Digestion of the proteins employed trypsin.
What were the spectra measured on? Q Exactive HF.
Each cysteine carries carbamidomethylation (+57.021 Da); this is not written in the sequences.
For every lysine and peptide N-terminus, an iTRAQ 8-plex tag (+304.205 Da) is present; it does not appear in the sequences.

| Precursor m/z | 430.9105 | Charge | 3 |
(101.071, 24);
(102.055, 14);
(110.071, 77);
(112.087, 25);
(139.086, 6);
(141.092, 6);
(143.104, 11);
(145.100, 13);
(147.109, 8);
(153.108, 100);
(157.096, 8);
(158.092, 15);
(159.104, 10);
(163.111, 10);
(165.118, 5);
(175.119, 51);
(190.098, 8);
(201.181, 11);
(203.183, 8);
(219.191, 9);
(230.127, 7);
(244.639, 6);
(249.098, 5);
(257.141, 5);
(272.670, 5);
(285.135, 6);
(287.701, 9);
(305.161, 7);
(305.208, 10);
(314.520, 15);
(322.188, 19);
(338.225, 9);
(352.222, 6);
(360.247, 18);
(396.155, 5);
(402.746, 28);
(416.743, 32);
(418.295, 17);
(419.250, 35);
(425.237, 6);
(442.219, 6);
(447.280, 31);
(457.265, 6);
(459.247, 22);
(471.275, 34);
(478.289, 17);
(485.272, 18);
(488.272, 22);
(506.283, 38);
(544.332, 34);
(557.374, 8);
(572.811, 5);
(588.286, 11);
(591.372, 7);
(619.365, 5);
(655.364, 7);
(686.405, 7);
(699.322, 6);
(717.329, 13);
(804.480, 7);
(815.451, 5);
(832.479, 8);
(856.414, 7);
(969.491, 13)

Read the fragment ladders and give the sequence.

In neutral form, the 3+ precursor at m/z 430.9105 has a mass of 1289.710 Da.

The y series is read from the C-terminus and starts from water plus a proton (19.018):
y1 175.119: +156.101 = R
y2 322.188: +147.069 = F
y3 459.247: +137.059 = H
y4 588.286: +129.039 = E
y5 717.329: +129.043 = E
From the last y ion up to MH+: 573.39 = possibly L/I + R, after taking off the terminal +304.21

For the b series, read from the N-terminus and start from a proton (1.007):
b1 418.295: +417.288 = L/I with the terminal +304.21
b? 832.479: +414.184 = a stretch of undetermined residues
Delta (MH+ - H2O - last b): 440.23 = a stretch of undetermined residues

Between the cleavages of b 418.295 and y 717.329, by the precursor mass: 156.10 = R

For the matched peptide, LREEHFR, the calculated mass is 1289.715 Da. The steps do not tell L from I, so the letters chosen there are not shown by the ladders.

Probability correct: 0.99
Ion assignments:
102.055	E immonium
110.071	H immonium
112.087	R-NH3 immonium
158.092	y1-NH3
175.119	y1
230.127	y3 2+
287.701	b2 2+
305.161	y2-NH3
322.188	y2
352.222	b3 2+
416.743	b4 2+
418.295	b1
425.237	precursor-NH3 3+
442.219	y3-NH3
459.247	y3
485.272	b5 2+
557.374	b2-NH3
588.286	y4
686.405	b3-NH3
699.322	y5-H2O
717.329	y5
804.480	a4
815.451	b4-NH3
832.479	b4